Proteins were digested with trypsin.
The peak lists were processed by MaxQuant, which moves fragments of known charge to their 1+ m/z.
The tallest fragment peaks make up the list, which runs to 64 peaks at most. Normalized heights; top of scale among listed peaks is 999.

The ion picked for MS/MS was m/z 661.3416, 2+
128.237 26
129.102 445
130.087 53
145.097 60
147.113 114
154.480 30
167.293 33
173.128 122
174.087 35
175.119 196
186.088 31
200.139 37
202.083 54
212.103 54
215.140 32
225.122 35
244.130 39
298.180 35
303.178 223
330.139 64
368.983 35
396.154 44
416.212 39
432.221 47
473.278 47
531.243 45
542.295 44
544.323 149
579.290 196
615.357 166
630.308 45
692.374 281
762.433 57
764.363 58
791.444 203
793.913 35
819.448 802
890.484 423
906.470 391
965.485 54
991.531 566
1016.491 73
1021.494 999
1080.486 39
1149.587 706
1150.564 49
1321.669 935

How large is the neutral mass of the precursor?
In daltons, 1320.669, from (m/z − 1.00728) × 2.

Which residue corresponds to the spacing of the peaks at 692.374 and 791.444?
The residue mass of valine (V) is 99.068, which matches the gap of 99.070.

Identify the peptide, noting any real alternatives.
1. TAKDDVLFEQR (99%)

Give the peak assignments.
1021.494 y8, 1321.669 parent, 1149.587 y9, 906.470 y7, 692.374 y5, 303.178 y2, 791.444 y6, 175.119 y1, 579.290 y4, 145.097 a2, 432.221 y3, 630.308 b6, 531.243 b5, 416.212 b4, 244.130 internal KD, 200.139 internal AK

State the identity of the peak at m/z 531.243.
The annotation at m/z 531.243 is b5, which stands for the first 5 residues (TAKDD), charge 1+.

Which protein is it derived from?
DDB1- and CUL4-associated factor 8 (LOC113497722, A0A7E5VYM7, Trichoplusia ni), residues 247 to 257.

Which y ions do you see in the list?
y1, y2, y3, y4, y5, y6, y7, y8 and y9.

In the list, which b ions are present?
b4, b5 and b6.